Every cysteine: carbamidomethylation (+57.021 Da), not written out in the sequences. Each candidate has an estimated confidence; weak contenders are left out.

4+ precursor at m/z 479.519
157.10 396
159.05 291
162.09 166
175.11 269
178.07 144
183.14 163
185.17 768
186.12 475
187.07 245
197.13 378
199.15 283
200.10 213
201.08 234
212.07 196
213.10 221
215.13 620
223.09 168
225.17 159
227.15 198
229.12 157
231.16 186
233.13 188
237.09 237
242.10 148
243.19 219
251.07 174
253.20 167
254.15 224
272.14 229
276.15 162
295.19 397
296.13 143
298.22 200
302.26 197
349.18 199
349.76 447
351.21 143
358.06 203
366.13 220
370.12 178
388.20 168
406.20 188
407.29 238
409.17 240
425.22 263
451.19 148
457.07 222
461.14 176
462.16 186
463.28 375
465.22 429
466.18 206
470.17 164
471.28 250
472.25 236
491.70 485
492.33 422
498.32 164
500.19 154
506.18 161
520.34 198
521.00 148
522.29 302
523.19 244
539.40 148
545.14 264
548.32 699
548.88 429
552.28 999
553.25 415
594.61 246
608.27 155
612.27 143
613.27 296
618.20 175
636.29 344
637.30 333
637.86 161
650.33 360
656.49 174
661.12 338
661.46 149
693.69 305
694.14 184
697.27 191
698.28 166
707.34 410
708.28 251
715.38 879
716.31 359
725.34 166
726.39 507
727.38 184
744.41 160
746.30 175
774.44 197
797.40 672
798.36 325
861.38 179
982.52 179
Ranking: {"VHTSPNAIIGKFQFTVR": 0.99}
Mods: none | Formula: C88H139N25O23 | Bonds covered: 10 of 16 | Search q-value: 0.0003 | Taxon: Homo sapiens
Identified fragments:
  157.10 y1-H2O
  175.11 y1
  237.09 b2
  425.22 b4
  463.28 y7 2+
  491.70 y8 2+
  522.29 y4 or b5
  548.32 y9 2+
  636.29 b6
  650.33 y5
  697.27 b13 2+ or y12 2+
  707.34 b7
  797.40 y6
  798.36 y6 isotope
  982.52 y8

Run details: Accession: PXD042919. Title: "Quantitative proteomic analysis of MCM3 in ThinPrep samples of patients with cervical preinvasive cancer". Organism of origin: Homo sapiens. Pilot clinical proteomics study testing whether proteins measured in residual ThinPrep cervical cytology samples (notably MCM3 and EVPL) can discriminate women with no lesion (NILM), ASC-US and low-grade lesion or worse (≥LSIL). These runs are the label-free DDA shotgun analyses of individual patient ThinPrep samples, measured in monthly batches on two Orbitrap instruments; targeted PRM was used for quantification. The sample: material: cervical cytology cells (ThinPrep liquid-based sample); method: Orbitrap Fusion Lumos, DDA. Protein cleavage by trypsin. Fragments were measured at unit resolution, so match them within 0.5 m/z.